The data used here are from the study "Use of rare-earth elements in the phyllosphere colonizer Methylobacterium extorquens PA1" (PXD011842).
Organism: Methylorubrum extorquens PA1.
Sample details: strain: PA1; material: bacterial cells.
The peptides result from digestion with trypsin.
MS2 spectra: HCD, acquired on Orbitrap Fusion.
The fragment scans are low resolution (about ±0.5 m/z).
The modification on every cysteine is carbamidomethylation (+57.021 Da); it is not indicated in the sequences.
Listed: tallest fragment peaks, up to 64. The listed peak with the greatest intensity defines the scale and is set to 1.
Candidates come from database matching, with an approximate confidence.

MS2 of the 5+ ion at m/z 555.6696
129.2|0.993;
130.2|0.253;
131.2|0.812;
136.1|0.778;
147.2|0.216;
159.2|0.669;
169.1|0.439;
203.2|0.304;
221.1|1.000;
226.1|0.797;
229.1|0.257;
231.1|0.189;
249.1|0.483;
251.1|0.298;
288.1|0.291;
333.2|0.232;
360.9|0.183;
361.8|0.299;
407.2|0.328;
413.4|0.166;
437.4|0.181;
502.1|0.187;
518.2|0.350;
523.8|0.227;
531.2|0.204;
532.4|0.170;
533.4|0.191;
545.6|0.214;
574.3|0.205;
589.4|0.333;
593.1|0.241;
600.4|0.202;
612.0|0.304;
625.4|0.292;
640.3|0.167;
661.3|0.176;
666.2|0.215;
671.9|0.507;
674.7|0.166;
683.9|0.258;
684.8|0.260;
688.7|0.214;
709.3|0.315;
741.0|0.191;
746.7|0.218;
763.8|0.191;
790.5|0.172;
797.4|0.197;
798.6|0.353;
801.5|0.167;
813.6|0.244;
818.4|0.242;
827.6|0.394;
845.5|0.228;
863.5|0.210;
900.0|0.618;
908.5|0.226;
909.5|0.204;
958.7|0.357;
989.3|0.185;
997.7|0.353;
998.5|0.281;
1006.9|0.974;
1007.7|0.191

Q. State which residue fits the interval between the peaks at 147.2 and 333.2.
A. The step is 186.0; tryptophan (W) has residue mass 186.1 and matches it.

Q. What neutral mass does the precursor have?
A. A neutral mass of 2773.312 Da follows from (m/z − 1.00728) × 5.

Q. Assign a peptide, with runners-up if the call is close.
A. SATFMPKPVYGDNGSGMHVHQSIWK (confidence 0.98)

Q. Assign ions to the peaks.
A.
* 129.2 = y1-H2O+
* 131.2 = a2+
* 136.1 = imm(Y)
* 147.2 = y1+
* 333.2 = y2+
* 407.2 = b4+
* 533.4 = y4+
* 612.0 = y10++
* 661.3 = y5+
* 683.9 = y12++
* 741.0 = y13++
* 798.6 = y6+ or y14++
* 908.5 = y16++
* 989.3 = b19++
* 1006.9 = y18++

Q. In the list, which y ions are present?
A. y1, y2, y4, y5, y10, y12, y13, y16 and y18.

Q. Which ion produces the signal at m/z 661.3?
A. The ion y5+ accounts for m/z 661.3: the last 5 residues (QSIWK), charge 1+.

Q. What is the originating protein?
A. Glutamine synthetase (glnA, A0A1S1P5A7), residues 253 to 277.

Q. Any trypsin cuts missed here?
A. No site was missed.